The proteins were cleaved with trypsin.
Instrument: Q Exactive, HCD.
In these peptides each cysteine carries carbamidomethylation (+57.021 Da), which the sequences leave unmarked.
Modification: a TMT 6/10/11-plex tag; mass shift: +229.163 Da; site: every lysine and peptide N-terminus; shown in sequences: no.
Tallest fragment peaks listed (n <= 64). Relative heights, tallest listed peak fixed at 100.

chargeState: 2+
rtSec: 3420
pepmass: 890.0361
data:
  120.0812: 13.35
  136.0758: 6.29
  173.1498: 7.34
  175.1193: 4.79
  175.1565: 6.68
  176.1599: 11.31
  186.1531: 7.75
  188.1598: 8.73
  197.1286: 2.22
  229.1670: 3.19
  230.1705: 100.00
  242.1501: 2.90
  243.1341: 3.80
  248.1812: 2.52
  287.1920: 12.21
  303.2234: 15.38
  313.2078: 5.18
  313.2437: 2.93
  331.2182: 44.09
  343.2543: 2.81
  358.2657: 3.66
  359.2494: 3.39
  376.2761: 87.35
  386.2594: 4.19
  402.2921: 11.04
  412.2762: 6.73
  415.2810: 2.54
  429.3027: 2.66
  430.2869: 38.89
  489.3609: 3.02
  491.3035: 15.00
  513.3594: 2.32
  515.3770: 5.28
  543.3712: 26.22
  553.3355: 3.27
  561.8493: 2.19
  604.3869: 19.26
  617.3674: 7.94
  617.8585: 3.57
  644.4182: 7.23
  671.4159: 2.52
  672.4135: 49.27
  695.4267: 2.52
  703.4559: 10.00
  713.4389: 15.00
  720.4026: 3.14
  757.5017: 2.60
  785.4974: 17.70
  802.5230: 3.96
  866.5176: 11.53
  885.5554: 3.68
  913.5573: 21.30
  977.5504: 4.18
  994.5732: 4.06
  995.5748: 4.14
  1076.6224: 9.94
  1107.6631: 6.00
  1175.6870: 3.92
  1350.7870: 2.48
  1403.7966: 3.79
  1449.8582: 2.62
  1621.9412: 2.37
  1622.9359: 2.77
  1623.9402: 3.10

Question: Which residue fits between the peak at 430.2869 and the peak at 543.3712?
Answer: Taking the difference yields 113.0843, in agreement with leucine or isoleucine (L/I), residue mass 113.0841.

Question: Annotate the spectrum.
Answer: y1 = 376.2761, y2 = 491.3035, y3 = 604.3869, y4 = 703.4559, y5 = 866.5176, y6 = 994.5732, y7 = 1107.6631, b1 = 331.2182, b2 = 430.2869, b3 = 543.3712, b4 = 672.4135, b5 = 785.4974, b6 = 913.5573, b7 = 1076.6224, b8 = 1175.6870, b10 = 1403.7966, y1-H2O = 358.2657, y1-NH3 = 359.2494, y6-NH3 = 977.5504, b2-H2O = 412.2762, a1 = 303.2234, a2 = 402.2921, a3 = 515.3770, a4 = 644.4182, a5 = 757.5017, a6 = 885.5554, internal LQ = 242.1501, internal LE = 243.1341, immonium Y = 136.0758, whole tag = 230.1705, y6 13C = 995.5748

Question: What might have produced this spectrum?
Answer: TVLELQYVLDK [99%]

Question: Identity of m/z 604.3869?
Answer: Assignment for m/z 604.3869: y3, i.e. the last 3 residues (LDK), charge 1+.

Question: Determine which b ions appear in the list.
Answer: b1, b2, b3, b4, b5, b6, b7, b8 and b10.